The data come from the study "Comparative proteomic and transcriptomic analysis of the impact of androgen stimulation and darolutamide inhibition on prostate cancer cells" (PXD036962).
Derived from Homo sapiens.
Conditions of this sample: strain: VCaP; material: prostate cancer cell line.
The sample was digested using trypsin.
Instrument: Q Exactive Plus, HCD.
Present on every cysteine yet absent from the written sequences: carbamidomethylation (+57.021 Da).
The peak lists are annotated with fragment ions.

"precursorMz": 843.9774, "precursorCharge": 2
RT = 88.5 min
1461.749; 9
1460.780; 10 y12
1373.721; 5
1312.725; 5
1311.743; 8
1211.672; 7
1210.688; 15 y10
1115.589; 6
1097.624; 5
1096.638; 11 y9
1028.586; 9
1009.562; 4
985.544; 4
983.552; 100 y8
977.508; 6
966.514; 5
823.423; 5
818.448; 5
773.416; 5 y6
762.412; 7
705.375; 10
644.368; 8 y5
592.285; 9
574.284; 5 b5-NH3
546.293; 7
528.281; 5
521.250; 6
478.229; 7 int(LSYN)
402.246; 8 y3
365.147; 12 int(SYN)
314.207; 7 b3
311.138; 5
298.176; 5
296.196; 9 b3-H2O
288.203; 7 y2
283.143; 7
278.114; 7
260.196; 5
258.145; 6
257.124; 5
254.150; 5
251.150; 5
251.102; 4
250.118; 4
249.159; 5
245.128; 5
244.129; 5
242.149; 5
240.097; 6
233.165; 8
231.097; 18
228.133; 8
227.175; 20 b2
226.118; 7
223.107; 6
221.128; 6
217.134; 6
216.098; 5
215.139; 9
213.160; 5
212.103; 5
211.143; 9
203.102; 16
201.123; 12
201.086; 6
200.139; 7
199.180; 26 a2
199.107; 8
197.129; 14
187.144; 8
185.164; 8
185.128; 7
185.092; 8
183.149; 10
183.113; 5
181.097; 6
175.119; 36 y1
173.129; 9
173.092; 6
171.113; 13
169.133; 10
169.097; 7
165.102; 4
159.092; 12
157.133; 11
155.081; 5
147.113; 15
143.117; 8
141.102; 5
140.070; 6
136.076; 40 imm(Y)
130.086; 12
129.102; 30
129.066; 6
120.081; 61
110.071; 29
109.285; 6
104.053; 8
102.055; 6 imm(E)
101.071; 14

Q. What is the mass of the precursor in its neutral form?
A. 1685.940 Da; that is (m/z − 1.00728) times 2.

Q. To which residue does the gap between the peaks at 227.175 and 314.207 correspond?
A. For a gap of 87.032, the match is serine (S), with residue mass 87.032.

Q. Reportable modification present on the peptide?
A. Negative.

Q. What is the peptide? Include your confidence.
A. LLSYNLPLELENLR
Confidence: high, 99%
Other contenders: n/a

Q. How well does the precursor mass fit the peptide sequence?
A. The deviation from the calculated m/z of 843.9749 is +3.0 ppm.

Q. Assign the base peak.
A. At m/z 983.552: y8, corresponding to the last 8 residues (PLELENLR), charge 1+.

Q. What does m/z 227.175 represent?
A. m/z 227.175 represents b2, namely the first 2 residues (LL), charge 1+.

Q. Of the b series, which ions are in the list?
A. b2 and b3.